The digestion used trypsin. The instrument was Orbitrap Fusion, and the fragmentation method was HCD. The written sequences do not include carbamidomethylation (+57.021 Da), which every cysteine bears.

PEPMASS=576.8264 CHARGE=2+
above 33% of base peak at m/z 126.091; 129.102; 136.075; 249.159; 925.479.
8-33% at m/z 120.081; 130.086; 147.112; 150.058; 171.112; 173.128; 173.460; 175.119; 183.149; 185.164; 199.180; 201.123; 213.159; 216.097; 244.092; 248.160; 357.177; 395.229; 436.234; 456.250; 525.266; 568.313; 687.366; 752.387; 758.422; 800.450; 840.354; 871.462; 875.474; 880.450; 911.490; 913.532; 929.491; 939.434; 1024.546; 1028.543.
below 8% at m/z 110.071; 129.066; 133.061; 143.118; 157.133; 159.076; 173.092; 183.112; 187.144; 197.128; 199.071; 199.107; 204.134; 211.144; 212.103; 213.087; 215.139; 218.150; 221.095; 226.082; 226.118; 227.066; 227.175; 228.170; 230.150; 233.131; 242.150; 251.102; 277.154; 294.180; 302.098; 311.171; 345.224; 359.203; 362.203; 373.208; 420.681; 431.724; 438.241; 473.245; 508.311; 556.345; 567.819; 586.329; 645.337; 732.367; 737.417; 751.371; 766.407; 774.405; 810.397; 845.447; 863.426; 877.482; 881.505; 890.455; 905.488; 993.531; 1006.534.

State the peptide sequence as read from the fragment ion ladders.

Precursor record: m/z 576.8264 | charge 2+ | neutral mass 1151.638 Da.

The y ladder begins at 19.018 (water plus a proton) and is read from the C-terminus:
y1 147.112: +128.094 = K
y2 248.160: +101.048 = T
y3 395.229: +147.069 = F
y4 508.311: +113.082 = L/I
y6 737.417: +229.106 = a gap that may be Q + T (this step gives no order)
y8 925.479: +188.062 = a gap that may be G + M, or S + T (this step gives no order)
y9 1024.546: +99.067 = V
What remains between the final y ion and the whole peptide (MH+)? 128.10 = K

Starting from a proton (1.007), the b series reads from the N-terminus:
b2 228.170: +227.163 = a gap that may be K + V (this step gives no order)
b ion 645.337: +417.167 = an unresolved gap
b ion 758.422: +113.085 = L/I
b ion 905.488: +147.066 = F
b ion 1006.534: +101.046 = T
Remaining mass between the last b ion and MH+ - H2O: 128.10 = K

That gives KV{188.062}{229.106}LFTK; these steps do not settle the rest. Mass does not tell L from I, so L stands for either.

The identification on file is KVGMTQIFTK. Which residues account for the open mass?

Gap 188.062 -> GM (188.062)
Gap 229.106 -> TQ (229.106)
Peptide mass: 1151.637 Da (calculated).

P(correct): 0.99
Ion assignments:
147.112 y1
248.160 y2
395.229 y3
508.311 y4
737.417 y6
925.479 y8
1024.546 y9
228.170 b2
645.337 b6
758.422 b7
905.488 b8
1006.534 b9
129.102 y1-H2O
130.086 y1-NH3
230.150 y2-H2O
211.144 b2-NH3
567.819 precursor-H2O++
568.313 precursor-NH3++
120.081 F immonium